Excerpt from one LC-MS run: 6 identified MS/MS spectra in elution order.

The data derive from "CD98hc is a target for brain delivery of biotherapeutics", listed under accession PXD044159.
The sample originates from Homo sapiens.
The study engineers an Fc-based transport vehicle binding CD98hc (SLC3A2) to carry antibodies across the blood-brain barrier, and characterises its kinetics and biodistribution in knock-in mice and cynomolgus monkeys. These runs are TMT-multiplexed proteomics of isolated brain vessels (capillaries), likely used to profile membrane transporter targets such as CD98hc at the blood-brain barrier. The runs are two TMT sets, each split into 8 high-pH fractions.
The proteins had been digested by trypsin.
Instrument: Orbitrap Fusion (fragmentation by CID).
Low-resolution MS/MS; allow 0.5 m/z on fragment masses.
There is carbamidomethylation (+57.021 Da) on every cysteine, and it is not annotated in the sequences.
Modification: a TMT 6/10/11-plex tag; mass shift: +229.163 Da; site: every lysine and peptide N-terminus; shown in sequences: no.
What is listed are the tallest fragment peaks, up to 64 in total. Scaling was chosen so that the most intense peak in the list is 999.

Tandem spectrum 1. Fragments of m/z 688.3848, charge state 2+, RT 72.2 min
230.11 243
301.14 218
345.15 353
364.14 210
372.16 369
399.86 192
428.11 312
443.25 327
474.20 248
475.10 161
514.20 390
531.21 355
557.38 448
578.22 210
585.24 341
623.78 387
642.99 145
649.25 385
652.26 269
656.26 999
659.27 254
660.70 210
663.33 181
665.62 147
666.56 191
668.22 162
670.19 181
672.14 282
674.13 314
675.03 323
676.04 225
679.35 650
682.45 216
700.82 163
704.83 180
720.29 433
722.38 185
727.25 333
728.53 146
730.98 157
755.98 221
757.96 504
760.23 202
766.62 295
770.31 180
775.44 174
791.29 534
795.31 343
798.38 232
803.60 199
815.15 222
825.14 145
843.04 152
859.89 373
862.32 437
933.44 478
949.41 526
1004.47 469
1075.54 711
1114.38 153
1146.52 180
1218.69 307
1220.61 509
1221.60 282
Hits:
  AAAAAAAAGAFAGR (99%)
Mods: only the fixed ones | Precursor mass error: -1.5 ppm | Share of listed intensity explained: 39% | Cleavages seen: 8 of 13 | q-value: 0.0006 | Organism: Homo sapiens | Neutral mass: 1374.755 Da
Peaks accounted for:
301.14 → b1
372.16 → b2
443.25 → b3
514.20 → b4
578.22 → y6
585.24 → b5
649.25 → y7
656.26 → b6
679.35 → precursor-H2O++
720.29 → y8
727.25 → b7
791.29 → y9
798.38 → b8
862.32 → y10
933.44 → y11
1004.47 → y12
1075.54 → y13

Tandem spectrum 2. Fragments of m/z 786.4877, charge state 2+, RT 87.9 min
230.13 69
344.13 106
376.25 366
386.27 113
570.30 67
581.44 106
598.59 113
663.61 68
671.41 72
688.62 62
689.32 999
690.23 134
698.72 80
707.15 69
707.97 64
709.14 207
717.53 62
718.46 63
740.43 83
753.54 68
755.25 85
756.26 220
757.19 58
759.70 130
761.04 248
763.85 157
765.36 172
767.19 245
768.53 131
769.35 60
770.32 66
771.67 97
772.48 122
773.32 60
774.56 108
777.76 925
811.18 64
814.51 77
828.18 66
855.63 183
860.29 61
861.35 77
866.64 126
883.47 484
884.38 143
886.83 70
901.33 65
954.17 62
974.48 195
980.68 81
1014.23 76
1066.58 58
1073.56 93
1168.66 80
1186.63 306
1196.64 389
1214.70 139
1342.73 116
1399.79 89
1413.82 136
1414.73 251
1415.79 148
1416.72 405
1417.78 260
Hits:
  RLVWVPSEK (99%)
Mods: only the fixed ones | Precursor mass error: +0.5 ppm | Share of listed intensity explained: 45% | Cleavages seen: 6 of 8 | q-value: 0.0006 | Organism: Homo sapiens | Neutral mass: 1570.961 Da
Peaks accounted for:
376.25 → y1
386.27 → b1
570.30 → a3
581.44 → b3-NH3
671.41 → y4-H2O
689.32 → y4
690.23 → y4 13C
770.32 → y5-H2O
777.76 → precursor-H2O++
883.47 → b5
884.38 → b5 13C
974.48 → y6
980.68 → b6
1073.56 → y7
1186.63 → y8
1196.64 → b8

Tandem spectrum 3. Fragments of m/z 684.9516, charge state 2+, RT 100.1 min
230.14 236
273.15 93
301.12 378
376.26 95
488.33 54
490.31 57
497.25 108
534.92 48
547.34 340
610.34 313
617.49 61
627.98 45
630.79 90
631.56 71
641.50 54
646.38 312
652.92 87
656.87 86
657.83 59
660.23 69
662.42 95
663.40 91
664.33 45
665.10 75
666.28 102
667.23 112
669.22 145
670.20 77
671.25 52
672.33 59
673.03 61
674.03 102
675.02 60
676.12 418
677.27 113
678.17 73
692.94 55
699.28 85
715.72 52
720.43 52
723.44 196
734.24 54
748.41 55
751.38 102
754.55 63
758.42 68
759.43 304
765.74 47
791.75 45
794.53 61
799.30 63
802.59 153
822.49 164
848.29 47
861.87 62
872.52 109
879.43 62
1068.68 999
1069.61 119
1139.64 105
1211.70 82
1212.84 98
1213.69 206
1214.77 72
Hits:
  APVIIVGNK (99%)
Mods: only the fixed ones | Precursor mass error: -1.4 ppm | Share of listed intensity explained: 53% | Cleavages seen: 7 of 8 | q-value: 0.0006 | Organism: Homo sapiens | Neutral mass: 1367.889 Da
Peaks accounted for:
273.15 → a1
301.12 → b1
376.26 → y1
490.31 → y2
497.25 → b3
534.92 → y8++
547.34 → y3
610.34 → b4
646.38 → y4
676.12 → precursor-H2O++
723.44 → b5
759.43 → y5
794.53 → a6
822.49 → b6
872.52 → y6
879.43 → b7
1068.68 → y8
1069.61 → y8 13C

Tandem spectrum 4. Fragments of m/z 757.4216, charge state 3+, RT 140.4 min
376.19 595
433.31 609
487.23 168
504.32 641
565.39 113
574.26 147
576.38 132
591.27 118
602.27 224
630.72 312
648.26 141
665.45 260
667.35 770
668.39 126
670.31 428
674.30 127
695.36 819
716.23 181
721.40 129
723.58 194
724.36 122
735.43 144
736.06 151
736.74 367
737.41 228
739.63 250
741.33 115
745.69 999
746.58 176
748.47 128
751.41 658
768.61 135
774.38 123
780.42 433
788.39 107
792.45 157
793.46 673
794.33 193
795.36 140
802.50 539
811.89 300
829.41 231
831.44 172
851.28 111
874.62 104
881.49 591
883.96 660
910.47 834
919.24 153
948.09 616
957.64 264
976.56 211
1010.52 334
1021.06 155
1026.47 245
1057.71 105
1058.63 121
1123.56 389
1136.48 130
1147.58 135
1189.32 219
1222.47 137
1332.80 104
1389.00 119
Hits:
  CIGGVIFFHETLYQK (99%)
Mods: only the fixed ones | Precursor mass error: +4.2 ppm | Share of listed intensity explained: 57% | Cleavages seen: 10 of 14 | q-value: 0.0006 | Organism: Homo sapiens | Neutral mass: 2269.243 Da
Peaks accounted for:
376.19 → y1
487.23 → y2-NH3
504.32 → y2
574.26 → y7++
630.72 → b9++
648.26 → y8++
667.35 → y3
668.39 → y3 13C
695.36 → b10++
716.23 → b5
721.40 → y9++
745.69 → b11++
751.41 → precursor-H2O+++
780.42 → y4
793.46 → b12-H2O++
802.50 → b12++
829.41 → b6
881.49 → y5
883.96 → b13++
948.09 → b14++
976.56 → b7
1010.52 → y6
1123.56 → b8
1147.58 → y7

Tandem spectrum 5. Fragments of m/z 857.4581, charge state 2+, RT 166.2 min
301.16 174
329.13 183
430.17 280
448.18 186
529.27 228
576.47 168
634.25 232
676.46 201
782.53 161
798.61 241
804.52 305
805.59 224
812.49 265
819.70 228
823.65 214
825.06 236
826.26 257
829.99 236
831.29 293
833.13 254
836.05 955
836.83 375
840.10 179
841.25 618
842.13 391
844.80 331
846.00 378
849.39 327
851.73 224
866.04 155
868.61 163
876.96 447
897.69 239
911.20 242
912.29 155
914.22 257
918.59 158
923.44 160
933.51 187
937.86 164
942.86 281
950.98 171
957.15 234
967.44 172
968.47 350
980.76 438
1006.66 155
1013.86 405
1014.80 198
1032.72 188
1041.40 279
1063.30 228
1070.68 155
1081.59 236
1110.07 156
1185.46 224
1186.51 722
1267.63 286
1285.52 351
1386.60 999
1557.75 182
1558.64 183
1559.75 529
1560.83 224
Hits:
  VTVFQYIGELCR (90%)
Mods: only the fixed ones | Precursor mass error: -6.2 ppm | Share of listed intensity explained: 16% | Cleavages seen: 7 of 11 | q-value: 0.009 | Neutral mass: 1712.902 Da
Peaks accounted for:
301.16 → a1
329.13 → b1
430.17 → b2 or y3-H2O
448.18 → y3
529.27 → b3
634.25 → y5
676.46 → b4
804.52 → b5
849.39 → precursor-NH3++
967.44 → b6
1185.46 → y9
1267.63 → y10-NH3

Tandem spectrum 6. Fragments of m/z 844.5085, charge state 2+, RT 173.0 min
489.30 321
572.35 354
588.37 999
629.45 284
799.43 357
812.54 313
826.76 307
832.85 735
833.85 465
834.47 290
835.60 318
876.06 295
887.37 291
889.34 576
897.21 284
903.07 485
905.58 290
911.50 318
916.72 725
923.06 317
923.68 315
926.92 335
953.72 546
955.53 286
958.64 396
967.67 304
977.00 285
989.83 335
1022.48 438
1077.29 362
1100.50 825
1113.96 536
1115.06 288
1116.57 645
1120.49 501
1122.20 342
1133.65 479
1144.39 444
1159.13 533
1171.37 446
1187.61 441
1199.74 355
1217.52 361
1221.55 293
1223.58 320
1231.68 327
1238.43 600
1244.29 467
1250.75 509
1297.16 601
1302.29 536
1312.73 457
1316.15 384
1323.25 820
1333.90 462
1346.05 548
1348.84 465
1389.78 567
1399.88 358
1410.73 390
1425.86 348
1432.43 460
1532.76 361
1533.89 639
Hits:
  TGIAGGLWDVLK (99%)
Mods: only the fixed ones | Precursor mass error: -3.0 ppm | Share of listed intensity explained: 21% | Cleavages seen: 7 of 11 | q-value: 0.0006 | Organism: Homo sapiens | Neutral mass: 1687.002 Da
Peaks accounted for:
489.30 → y2
572.35 → b4
588.37 → y3
629.45 → b5
799.43 → b7
835.60 → precursor-H2O++
889.34 → y5
1100.50 → b9
1116.57 → y8
1187.61 → y9
1199.74 → b10
1312.73 → b11